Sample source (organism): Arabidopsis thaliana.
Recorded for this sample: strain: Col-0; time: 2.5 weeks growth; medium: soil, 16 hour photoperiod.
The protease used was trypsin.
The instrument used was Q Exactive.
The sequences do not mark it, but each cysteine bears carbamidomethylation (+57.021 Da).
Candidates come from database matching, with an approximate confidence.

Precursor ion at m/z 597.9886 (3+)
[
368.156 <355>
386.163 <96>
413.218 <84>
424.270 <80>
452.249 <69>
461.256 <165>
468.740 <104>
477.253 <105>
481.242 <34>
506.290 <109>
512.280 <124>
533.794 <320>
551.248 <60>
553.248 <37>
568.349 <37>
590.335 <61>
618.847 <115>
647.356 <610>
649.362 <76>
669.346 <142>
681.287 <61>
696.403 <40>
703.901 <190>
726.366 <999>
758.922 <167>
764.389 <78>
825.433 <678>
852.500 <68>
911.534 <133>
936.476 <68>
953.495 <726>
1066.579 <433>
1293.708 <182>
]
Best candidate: EQQIGGIIQVGAHGTGAR
Certainty: 0.99
Theoretical neutral mass: 1790.9387 Da; Intensity explained: 61%; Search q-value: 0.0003; Taxon: Arabidopsis thaliana; Observed mass: 1790.944 Da; Order not shown by the fragments: E1-Q3, V10-G11, A12-R18
Peak labels: 669.346: y7, 825.433: y9, 413.218: y9 2+, 953.495: y10, 477.253: y10 2+, 533.794: y11 2+, 590.335: y12 2+, 618.847: y13 2+, 1293.708: y14, 647.356: y14 2+, 703.901: y15 2+, 386.163: b3, 936.476: y10-NH3, 468.740: y10-NH3 2+, 758.922: y16-H2O 2+, 368.156: b3-H2O, 481.242: b4-H2O